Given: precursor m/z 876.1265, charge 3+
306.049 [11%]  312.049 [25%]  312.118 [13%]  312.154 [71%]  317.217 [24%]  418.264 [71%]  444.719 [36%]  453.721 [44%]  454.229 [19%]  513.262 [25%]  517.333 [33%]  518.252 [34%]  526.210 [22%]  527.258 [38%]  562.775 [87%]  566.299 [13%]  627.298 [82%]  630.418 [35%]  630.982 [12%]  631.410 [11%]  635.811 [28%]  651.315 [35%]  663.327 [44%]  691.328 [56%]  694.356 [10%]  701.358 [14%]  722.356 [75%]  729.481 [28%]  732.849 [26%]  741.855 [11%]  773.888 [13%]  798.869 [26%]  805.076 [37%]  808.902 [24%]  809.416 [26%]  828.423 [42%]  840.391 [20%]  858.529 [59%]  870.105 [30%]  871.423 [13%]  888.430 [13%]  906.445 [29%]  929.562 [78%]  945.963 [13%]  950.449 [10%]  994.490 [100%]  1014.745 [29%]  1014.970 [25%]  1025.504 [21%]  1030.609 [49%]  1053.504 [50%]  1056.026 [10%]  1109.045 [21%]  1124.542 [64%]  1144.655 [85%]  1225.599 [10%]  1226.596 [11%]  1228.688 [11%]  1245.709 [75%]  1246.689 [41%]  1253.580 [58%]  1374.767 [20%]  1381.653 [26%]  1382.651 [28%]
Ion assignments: {"317.217": "y3", "418.264": "y4", "517.333": "y5", "630.418": "y6", "729.481": "y7", "858.529": "y8", "929.562": "y9", "1030.609": "y10", "1144.655": "y11", "1245.709": "y12", "651.315": "b5", "722.356": "b6", "906.445": "b8", "453.721": "b8(2+)", "1053.504": "b9", "527.258": "b9(2+)", "1124.542": "b10", "562.775": "b10(2+)", "1253.580": "b11", "627.298": "b11(2+)", "1381.653": "b12", "691.328": "b12(2+)", "741.855": "b13(2+)", "798.869": "b14(2+)", "1228.688": "y12-17", "888.430": "b8-18", "444.719": "b8-18(2+)", "518.252": "b9-18(2+)", "732.849": "b13-18(2+)", "840.391": "b15-18(2+)", "694.356": "a6", "1225.599": "a11", "870.105": "precursor-18(3+)", "1226.596": "a11 iso1", "1382.651": "b12 iso1"}
Candidates, best first:
- (fo)-TIHRDAPSFAEQTNTAEVLVTGIK (highly likely)
Modifications: formylation on the N-terminus; Elemental formula: C114H184N32O39; Calculated mass: 2625.3398 Da; Share of listed intensity explained: 66%; Backbone bonds with an ion: 16 of 23; Measured neutral mass: 2625.358 Da

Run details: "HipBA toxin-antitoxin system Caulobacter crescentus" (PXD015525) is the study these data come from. Sample organism: Caulobacter vibrioides NA1000. The study examines three hipBA toxin-antitoxin modules in Caulobacter crescentus and their role in antibiotic persistence and phosphorylation of aminoacyl-tRNA synthetases. These runs are an initial phosphoproteome of unstressed wild-type NA1000 in exponential growth, analysed as strong cation exchange fractions enriched for phosphopeptides. The sample: strain: NA1000; material: cells; genotype: wild type; time: exponential phase; medium: PYE; extract: SCX fraction, IMAC phosphopeptide enrichment. The digestion used trypsin. Instrument: Q Exactive, HCD.